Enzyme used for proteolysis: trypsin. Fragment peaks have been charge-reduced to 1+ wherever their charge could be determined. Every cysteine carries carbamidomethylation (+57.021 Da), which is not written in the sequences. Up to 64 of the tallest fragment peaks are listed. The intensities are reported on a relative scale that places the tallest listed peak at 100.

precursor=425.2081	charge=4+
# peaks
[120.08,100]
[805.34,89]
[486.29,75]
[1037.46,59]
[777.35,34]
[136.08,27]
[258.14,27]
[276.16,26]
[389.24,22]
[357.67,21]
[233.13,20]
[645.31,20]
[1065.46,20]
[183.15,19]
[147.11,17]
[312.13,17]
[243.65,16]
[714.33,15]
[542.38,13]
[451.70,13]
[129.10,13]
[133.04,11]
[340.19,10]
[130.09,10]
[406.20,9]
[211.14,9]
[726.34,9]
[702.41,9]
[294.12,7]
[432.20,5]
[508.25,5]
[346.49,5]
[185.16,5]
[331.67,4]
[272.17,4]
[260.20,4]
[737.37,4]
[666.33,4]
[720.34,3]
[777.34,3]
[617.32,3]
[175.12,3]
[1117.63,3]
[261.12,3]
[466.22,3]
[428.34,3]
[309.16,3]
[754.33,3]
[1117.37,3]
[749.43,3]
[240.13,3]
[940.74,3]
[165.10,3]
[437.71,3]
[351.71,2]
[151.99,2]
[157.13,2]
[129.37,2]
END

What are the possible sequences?
SSHPVHCPYFPLEK
P(correct): 99%

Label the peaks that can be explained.
120.08 is imm. F | 129.10 is y(1)-H2O | 130.09 is y(1)-NH3 | 133.04 is imm. C(cam) | 136.08 is imm. Y | 147.11 is y(1) | 183.15 is PL-CO internal | 211.14 is PL internal | 233.13 is PY-CO internal | 243.65 is y(4)^2 | 258.14 is y(2)-H2O | 261.12 is PY internal | 276.16 is y(2) | 294.12 is b(3)-H2O | 312.13 is b(3) | 340.19 is PLE internal | 389.24 is y(3) | 451.70 is b(8)^2 | 486.29 is y(4) | 508.25 is b(5) | 617.32 is a(6) | 645.31 is b(6) | 754.33 is PVHCPY internal | 777.35 is a(7) | 805.34 is b(7) | 1037.46 is a(9) | 1065.46 is b(9)